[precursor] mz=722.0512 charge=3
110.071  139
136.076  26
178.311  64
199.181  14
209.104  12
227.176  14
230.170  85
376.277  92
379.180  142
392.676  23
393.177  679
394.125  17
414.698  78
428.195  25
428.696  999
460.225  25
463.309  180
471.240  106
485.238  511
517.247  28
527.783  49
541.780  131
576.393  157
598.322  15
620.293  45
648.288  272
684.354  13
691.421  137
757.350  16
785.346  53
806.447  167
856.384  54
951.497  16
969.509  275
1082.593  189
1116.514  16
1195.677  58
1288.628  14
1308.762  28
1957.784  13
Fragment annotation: imm(H) = 110.071, imm(Y) = 136.076, internal-LI-CO = 199.181, internal-HA = 209.104, internal-LI = 227.176, whole tag = 230.170, y1 = 376.277, b5^2 = 393.177, internal-YDD = 394.125, b6^2 = 428.696, b2 = 460.225, y2 = 463.309, b7^2 = 485.238, b3 = 517.247, b8^2 = 541.780, y3 = 576.393, b9^2 = 598.322, a4 = 620.293, b4 = 648.288, y4 = 691.421, a5 = 757.350, b5 = 785.346, y5 = 806.447, b6 = 856.384, y6-H2O = 951.497, y6 = 969.509, y7 = 1082.593, y8 = 1195.677, y9 = 1308.762
Match: [TMT6plex]-DN[Deamidated]GMHALIIYDDLSK[TMT6plex]
Conf.: 95%
Alternatives: none close
PTMs: a TMT 6/10/11-plex tag on the N-terminus, deamidation on N2 and a TMT 6/10/11-plex tag on K15
Chemical formula: C90[13C]8H156N20[15N]2O30S
Calculated monoisotopic mass: 2163.1288 Da
Precursor error: +1.4 ppm
Bonds covered: 13 of 14
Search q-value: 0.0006
Precursor neutral mass: 2163.132 Da

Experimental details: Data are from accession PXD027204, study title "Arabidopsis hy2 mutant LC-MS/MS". The sample comes from Arabidopsis thaliana. Sample conditions: strain: Col-4; material: seedlings; genotype: wild type; medium: half-strength Murashige and Skoog, 1% sucrose, agar; fraction: 5. The enzyme used for digestion was trypsin. Which instrument and fragmentation? Orbitrap Fusion Lumos and HCD.